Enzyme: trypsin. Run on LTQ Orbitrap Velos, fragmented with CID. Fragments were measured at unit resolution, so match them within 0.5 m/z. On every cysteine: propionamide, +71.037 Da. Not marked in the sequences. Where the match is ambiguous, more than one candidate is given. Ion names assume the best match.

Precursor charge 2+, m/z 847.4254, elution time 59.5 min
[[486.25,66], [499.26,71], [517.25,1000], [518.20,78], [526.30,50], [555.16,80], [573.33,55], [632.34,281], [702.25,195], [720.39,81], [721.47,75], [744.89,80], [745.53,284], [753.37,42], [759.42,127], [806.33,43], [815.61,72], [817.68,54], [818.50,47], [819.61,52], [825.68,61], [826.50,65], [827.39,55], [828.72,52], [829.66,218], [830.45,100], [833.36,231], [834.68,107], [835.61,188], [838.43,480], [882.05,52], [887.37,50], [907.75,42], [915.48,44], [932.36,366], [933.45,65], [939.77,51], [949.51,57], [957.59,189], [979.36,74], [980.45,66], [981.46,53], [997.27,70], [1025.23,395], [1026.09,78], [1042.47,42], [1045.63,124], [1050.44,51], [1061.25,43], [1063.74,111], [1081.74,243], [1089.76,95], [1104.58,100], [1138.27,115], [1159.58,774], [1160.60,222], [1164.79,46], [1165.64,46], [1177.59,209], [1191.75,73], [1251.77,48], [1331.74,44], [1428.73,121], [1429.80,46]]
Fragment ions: [(517.25, "y_5"), (632.34, "y_6"), (745.53, "y_7"), (957.59, "y_9"), (1104.58, "y_10"), (1191.75, "y_11"), (949.51, "b_8"), (1177.59, "b_10"), (1331.74, "b_12"), (499.26, "y_5-H2O"), (826.50, "y_8-H2O"), (486.25, "b_4-NH3"), (573.33, "b_5-NH3"), (720.39, "b_6-NH3"), (833.36, "b_7-NH3"), (1045.63, "b_9-NH3"), (1159.58, "b_10-H2O"), (1428.73, "b_13-H2O"), (838.43, "p-H2O²⁺"), (518.20, "y_5 M+1")]
Proposed sequence: QPYNSFLVLDPGDTK
Certainty: secure, 99%
Monoisotopic mass: 1692.8359 Da
Error: +0.2 ppm
Matched intensity: 51%
Bond coverage: 7 of 14
Observed mass: 1692.836 Da